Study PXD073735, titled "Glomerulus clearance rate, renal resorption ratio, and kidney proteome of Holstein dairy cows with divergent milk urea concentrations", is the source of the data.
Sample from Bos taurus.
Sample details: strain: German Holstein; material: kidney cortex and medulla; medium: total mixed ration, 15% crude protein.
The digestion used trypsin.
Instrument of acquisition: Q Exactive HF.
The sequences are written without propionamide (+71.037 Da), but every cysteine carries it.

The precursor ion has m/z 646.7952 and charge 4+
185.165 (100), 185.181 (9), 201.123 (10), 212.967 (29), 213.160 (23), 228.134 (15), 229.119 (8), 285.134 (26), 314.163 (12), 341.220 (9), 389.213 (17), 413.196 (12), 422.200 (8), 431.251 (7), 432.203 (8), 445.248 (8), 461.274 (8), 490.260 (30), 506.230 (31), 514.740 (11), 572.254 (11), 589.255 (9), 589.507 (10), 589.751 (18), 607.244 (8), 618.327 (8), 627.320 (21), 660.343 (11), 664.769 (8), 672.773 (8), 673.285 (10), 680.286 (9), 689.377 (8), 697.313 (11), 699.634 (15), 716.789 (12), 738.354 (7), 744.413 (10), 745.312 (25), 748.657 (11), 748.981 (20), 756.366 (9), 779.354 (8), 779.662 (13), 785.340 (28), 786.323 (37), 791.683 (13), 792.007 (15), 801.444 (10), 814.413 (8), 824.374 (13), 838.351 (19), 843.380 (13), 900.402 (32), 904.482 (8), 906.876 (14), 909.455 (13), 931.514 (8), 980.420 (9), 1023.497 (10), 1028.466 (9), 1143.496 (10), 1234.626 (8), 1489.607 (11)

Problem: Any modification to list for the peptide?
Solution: The answer is no.

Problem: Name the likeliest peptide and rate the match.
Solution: LVQFHFHWGSSDDQGSEHTVDR
Posterior probability: 0.99

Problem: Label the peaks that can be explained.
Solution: 389.213 [y3] | 490.260 [y4] | 627.320 [y5] | 314.163 [y5²⁺] | 756.366 [y6] | 843.380 [y7] | 422.200 [y7²⁺] | 900.402 [y8] | 1028.466 [y9] | 514.740 [y9²⁺] | 1143.496 [y10] | 572.254 [y10²⁺] | 673.285 [y12²⁺] | 716.789 [y13²⁺] | 1489.607 [y14] | 745.312 [y14²⁺] | 838.351 [y15²⁺] | 906.876 [y16²⁺] | 980.420 [y17²⁺] | 699.634 [y18³⁺] | 748.657 [y19³⁺] | 824.374 [y21³⁺] | 213.160 [b2] | 341.220 [b3] | 909.455 [b7] | 738.354 [y6-H2O] | 413.196 [y7-H2O²⁺] | 506.230 [y9-NH3²⁺] | 664.769 [y12-NH3²⁺] | 185.165 [a2] | 201.123 [internal-TV] | 228.134 [internal-VQ] | 285.134 [internal-FH] | 432.203 [internal-FHF]

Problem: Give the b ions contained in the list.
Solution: b2, b3 and b7.

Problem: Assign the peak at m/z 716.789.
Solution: The ion y13²⁺ gives the peak at m/z 716.789; it corresponds to the last 13 residues (SSDDQGSEHTVDR), charge 2+.